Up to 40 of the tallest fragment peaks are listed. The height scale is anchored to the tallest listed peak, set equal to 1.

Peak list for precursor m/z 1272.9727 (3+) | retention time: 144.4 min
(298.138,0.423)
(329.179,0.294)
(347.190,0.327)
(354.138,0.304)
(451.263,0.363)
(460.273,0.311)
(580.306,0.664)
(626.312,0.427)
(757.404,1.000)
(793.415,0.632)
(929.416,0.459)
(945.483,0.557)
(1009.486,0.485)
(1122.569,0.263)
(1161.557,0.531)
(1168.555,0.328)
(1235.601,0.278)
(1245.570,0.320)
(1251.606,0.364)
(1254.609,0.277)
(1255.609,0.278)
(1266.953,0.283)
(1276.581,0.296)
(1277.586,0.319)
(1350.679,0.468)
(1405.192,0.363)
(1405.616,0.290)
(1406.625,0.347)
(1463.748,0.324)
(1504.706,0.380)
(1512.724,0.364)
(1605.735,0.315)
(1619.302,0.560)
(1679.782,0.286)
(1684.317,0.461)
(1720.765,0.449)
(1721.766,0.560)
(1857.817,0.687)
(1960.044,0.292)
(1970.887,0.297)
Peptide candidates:
1. ILSHEGGVTDIEVLQAALLHDTVEDTDTSPAELEAK (secure, 99%)
Formula: C164H266N42O62
Calculated mass: 3815.8953 Da
Precursor error: +0.3 ppm
Intensity explained: 86%
Bonds covered: 20 of 35
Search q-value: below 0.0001
Organism: Sparus aurata
Neutral mass: 3815.896 Da
Residues whose order the peaks leave open: I1-H4, G6-V8, T9-D10, Q15-L18, T26-D27, T28-S29, P30-E32, E34-K36
Peak annotations: 298.138 is internal PAE, 329.179 is y3-H2O+, 347.190 is y3+, 354.138 is internal SHE, 451.263 is b4+, 460.273 is y4+, 580.306 is b5+, 626.312 is b12++, 757.404 is y7+, 793.415 is b8+, 929.416 is y17++, 945.483 is y9+, 1009.486 is b10+, 1122.569 is b11+, 1161.557 is y11+, 1168.555 is y22-H2O++, 1251.606 is b12+, 1266.953 is precursor-H2O+++, 1276.581 is y12+, 1277.586 is y12+ isotope, 1350.679 is b13+, 1405.616 is y13+, 1406.625 is y13+ isotope, 1463.748 is b14+, 1504.706 is y14+, 1512.724 is y28++, 1605.735 is y15+, 1619.302 is y31++, 1720.765 is y16+, 1721.766 is y16+ isotope, 1857.817 is y17+, 1960.044 is b19+, 1970.887 is y18+

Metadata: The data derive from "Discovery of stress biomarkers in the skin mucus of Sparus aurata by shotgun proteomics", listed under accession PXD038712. The sample was sourced from Sparus aurata. Sample conditions: material: skin mucus; treatment: hypoxia. Protein cleavage by trypsin. MS instrument: Q Exactive.